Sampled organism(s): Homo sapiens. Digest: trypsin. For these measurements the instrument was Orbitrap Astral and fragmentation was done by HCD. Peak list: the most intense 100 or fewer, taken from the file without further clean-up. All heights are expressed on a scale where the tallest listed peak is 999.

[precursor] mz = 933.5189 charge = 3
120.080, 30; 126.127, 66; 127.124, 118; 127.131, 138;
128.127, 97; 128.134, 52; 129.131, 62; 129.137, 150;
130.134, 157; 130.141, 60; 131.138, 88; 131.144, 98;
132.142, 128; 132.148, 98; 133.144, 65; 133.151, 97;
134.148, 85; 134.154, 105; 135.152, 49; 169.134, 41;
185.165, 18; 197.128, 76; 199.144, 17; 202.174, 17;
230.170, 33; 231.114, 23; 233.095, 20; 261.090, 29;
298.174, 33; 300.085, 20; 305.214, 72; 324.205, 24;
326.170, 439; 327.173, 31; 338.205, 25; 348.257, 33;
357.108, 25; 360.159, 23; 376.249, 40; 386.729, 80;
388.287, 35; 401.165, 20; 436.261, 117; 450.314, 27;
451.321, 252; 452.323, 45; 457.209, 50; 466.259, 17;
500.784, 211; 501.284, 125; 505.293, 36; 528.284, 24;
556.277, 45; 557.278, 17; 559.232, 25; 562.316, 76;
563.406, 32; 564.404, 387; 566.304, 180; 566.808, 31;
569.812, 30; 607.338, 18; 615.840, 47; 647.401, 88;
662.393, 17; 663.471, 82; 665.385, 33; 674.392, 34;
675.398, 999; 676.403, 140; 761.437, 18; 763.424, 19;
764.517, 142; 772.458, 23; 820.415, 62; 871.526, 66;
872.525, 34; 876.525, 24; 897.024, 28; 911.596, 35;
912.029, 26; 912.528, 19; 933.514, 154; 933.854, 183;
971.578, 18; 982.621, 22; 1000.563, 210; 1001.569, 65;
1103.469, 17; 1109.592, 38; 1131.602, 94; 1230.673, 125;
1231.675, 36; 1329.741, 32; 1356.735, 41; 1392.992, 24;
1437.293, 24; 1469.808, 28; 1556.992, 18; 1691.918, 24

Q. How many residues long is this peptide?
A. 21 residues long.

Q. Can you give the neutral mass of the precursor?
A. The value is 2797.535 Da, the product of (m/z − 1.00728) and 3.

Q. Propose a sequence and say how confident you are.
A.
  (+304.21)-AEGIPVEMVVIGDDSAFTVLK(+304.21), probability 0.99

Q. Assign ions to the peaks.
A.
675.398	b4+
326.170	internal PVE
564.404	y2+
451.321	y1+
1000.563	b7+
130.134	reporter ion
129.137	reporter ion
764.517	y4+
676.403	b4+ M+1
127.131	reporter ion
132.142	reporter ion
1230.673	b9+
127.124	reporter ion
134.154	reporter ion
131.144	reporter ion
132.148	reporter ion
133.151	reporter ion
128.127	reporter ion
1131.602	b8+
131.138	reporter ion
647.401	a4+
134.148	reporter ion
663.471	y3+
197.128	internal PV
562.316	b3+
305.214	tag ion
871.526	b6+
126.127	reporter ion
133.144	reporter ion
1001.569	b7+ M+1
129.131	reporter ion
130.141	reporter ion
128.134	reporter ion
457.209	internal PVEM
135.152	reporter ion
452.323	y1+ M+1
556.277	internal PVEMV
169.134	internal PV-CO
1356.735	y10+
376.249	b1+
505.293	b2+
1231.675	b9+ M+1
911.596	y5+
872.525	b6+ M+1
348.257	a1+
1329.741	b10+
327.173	internal PVE M+1
120.080	F immonium
261.090	internal EM
1469.808	y11+
772.458	b5+
231.114	internal MV
360.159	internal VEM
982.621	y6+
233.095	internal EM-CO
401.165	internal IGDD
557.278	internal PVEMV M+1
199.144	internal VV

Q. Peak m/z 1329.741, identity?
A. At m/z 1329.741: b10+, corresponding to the first 10 residues (AEGIPVEMVV), charge 1+.

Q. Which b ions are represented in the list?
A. b1, b2, b3, b4, b5, b6, b7, b8, b9 and b10.

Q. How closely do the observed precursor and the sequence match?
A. Calc. m/z 933.5217, error -3.0 ppm.